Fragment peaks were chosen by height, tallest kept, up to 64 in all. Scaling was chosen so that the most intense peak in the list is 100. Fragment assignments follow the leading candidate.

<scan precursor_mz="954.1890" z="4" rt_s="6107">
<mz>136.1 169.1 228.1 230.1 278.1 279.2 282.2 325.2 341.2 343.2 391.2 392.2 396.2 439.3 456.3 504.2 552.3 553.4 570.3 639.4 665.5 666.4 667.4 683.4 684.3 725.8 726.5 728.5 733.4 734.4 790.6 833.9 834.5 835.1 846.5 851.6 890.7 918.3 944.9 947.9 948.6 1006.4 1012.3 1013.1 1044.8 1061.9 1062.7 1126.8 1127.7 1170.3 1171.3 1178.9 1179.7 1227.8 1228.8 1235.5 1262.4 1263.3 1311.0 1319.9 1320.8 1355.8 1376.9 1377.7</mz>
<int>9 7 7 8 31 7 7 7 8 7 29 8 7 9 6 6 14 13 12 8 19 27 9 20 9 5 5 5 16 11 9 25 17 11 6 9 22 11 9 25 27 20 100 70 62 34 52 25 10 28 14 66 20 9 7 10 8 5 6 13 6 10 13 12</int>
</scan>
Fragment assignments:
ion	m/z
y8++	504.2
y12++	725.8
y13++ +E	790.6
y14++ +S	833.9
y15++ +I	890.7
y16++ +D	947.9
y18++ +VE	1061.9
y19++ +E	1126.8
y20++ +S	1170.3
y21++ +D	1227.8
y22++ +S[Phospho]	1311.0
y27+++	1044.8
b2 +QT	230.1
b3 +L	343.2
b4 +I	456.3
b5 +N	570.3
b6 +I	683.4
y22-H3PO4++	1262.4
y23-H3PO4++	1319.9
y24-H3PO4++	1376.9
b3-H2O	325.2
b4-NH3	439.3
b5-H2O	552.3
b6-H2O	665.5
b6-NH3	666.4
b8 or y7	851.6
y26+++ or y17++	1012.3
b6-NH3 M+1	667.4
b6 M+1	684.3
Candidate sequences:
  QTLINIPALNDS[Phospho]DSEVEDISEIESNRSFSPEER (prob. 75%)
  QTLINIPALNDSDS[Phospho]EVEDISEIESNRSFSPEER (prob. 20%)
Positional isomers that this scan does not fully resolve.
Protein match: Tight junction protein 2 (Tjp2, Q9Z0U1); Protein positions: 367-399; Organism: Mus musculus; Neutral mass: 3812.727 Da

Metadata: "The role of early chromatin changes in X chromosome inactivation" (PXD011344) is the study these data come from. Organism(s): Mus musculus. Experimental condition: strain: TX1072 female embryonic stem cell line or derived clone; material: embryonic stem cell nuclear extract; extract: anti-FLAG immunoprecipitation, on-bead digest. Proteins were proteolysed with trypsin. Fragment spectra were generated by HCD and measured on Orbitrap Fusion. Expect fragment mass errors of up to 0.5 m/z.